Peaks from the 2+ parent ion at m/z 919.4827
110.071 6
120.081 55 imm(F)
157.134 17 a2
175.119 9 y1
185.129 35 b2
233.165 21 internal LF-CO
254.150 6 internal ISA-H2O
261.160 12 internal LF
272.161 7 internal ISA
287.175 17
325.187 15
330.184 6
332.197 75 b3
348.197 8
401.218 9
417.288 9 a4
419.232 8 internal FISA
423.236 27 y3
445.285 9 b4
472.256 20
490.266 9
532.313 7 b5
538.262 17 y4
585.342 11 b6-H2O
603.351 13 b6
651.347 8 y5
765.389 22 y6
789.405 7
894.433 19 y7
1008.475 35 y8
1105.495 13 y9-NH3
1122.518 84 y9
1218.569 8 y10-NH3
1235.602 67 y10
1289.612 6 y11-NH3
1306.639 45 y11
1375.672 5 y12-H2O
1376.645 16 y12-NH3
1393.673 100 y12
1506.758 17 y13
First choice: ALFISALNNENLDTFR
Reliability: confident
PTMs: none
Elemental formula: C82H128N22O26
Calculated mass: 1836.9370 Da
Mass error: +7.5 ppm
Explained intensity: 89%
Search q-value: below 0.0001
From protein: GTPase HflX (hflX, F0R9R2)
Observed mass: 1836.951 Da

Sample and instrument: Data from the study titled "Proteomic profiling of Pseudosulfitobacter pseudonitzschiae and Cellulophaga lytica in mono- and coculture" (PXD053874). The study covers Cellulophaga lytica and Pseudosulfitobacter pseudonitzschiae. Sample conditions: material: cells from agar colonies; medium: RMAR agar (1.2% agar). Proteolytic enzyme: trypsin. Acquisition details: instrument Orbitrap Exploris 480, fragmentation HCD.